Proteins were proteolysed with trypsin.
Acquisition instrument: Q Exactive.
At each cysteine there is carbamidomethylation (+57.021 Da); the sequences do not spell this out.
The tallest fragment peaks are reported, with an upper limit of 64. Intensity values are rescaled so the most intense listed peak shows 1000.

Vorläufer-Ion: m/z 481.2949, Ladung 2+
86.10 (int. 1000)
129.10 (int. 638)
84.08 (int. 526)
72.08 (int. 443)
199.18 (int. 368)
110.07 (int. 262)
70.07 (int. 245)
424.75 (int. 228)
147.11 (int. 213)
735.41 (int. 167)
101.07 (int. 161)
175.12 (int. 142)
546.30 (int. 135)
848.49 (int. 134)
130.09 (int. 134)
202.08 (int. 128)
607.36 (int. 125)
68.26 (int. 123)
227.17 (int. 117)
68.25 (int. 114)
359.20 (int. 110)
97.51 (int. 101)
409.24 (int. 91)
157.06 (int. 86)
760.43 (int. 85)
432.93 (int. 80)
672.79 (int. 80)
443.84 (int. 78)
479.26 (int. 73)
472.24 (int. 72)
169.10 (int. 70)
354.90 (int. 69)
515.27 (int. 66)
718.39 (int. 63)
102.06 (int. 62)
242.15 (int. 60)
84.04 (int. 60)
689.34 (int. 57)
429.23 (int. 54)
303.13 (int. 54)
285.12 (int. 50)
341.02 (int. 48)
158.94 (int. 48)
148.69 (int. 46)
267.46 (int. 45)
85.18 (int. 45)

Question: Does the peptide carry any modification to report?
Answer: No modification to report.

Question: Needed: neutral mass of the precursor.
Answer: The value is 960.575 Da, the product of (m/z − 1.00728) and 2.

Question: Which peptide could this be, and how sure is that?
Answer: ILQKQGFK
Certainty: 99%
Alternatives: none close

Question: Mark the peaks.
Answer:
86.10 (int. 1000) imm(L/I)
129.10 (int. 638) y1-H2O
84.08 (int. 526) imm(K-NH3)
72.08 (int. 443) none
199.18 (int. 368) a2
110.07 (int. 262) none
70.07 (int. 245) none
424.75 (int. 228) y7^2+
147.11 (int. 213) y1
735.41 (int. 167) y6
101.07 (int. 161) imm(Q)
175.12 (int. 142) none
546.30 (int. 135) none
848.49 (int. 134) y7
130.09 (int. 134) y1-NH3
202.08 (int. 128) none
607.36 (int. 125) y5
68.26 (int. 123) none
227.17 (int. 117) b2
68.25 (int. 114) none
359.20 (int. 110) none
97.51 (int. 101) none
409.24 (int. 91) none
157.06 (int. 86) none
760.43 (int. 85) none
432.93 (int. 80) none
672.79 (int. 80) none
443.84 (int. 78) none
479.26 (int. 73) y4
472.24 (int. 72) none
169.10 (int. 70) none
354.90 (int. 69) none
515.27 (int. 66) none
718.39 (int. 63) y6-NH3
102.06 (int. 62) none
242.15 (int. 60) none
84.04 (int. 60) imm(Q-NH3)
689.34 (int. 57) none
429.23 (int. 54) none
303.13 (int. 54) none
285.12 (int. 50) none
341.02 (int. 48) none
158.94 (int. 48) none
148.69 (int. 46) none
267.46 (int. 45) none
85.18 (int. 45) none
Apparently also in the isolation window: SNTLHYVK [z=2] - 202.08 -> b2, 303.13 -> b3, 409.24 -> y3, 546.30 -> y4, 760.43 -> y6